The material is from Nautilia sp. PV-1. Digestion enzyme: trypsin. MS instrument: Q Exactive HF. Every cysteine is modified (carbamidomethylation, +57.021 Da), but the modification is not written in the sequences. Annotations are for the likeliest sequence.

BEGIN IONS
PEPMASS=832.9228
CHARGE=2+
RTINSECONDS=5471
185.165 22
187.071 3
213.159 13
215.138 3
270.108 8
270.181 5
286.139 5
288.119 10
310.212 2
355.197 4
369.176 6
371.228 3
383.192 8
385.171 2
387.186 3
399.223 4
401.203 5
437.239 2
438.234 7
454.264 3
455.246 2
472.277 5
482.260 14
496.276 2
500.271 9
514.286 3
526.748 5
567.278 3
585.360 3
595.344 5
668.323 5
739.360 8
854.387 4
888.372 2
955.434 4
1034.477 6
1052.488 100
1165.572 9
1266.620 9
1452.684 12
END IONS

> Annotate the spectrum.
a2 (185.165); internal GE (187.071); b2 (213.159); internal TI (215.138); internal GET-H2O (270.108); b3 (270.181); internal VGE (286.139); internal GET (288.119); a4 (371.228); internal PTDA (385.171); internal VGET (387.186); b4 (399.223); internal GETI (401.203); y4 (438.234); a5 (472.277); b5-H2O (482.260); b5 (500.271); y10^2 (526.748); y5 (567.278); b6-H2O (595.344); y6 (668.323); y7 (739.360); y8 (854.387); y9 (955.434); y10-H2O (1034.477); y10 (1052.488); y11 (1165.572); y12 (1266.620); y14 (1452.684)

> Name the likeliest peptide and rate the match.
IVGETIPTDATESGFK (0.99)

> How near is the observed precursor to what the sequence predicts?
Calculated m/z 832.9225 implies an error of +0.3 ppm.

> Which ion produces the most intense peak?
The ion y10 gives the peak at m/z 1052.488; it corresponds to the last 10 residues (PTDATESGFK), charge 1+.

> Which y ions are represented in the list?
y4, y5, y6, y7, y8, y9, y10, y11, y12 and y14.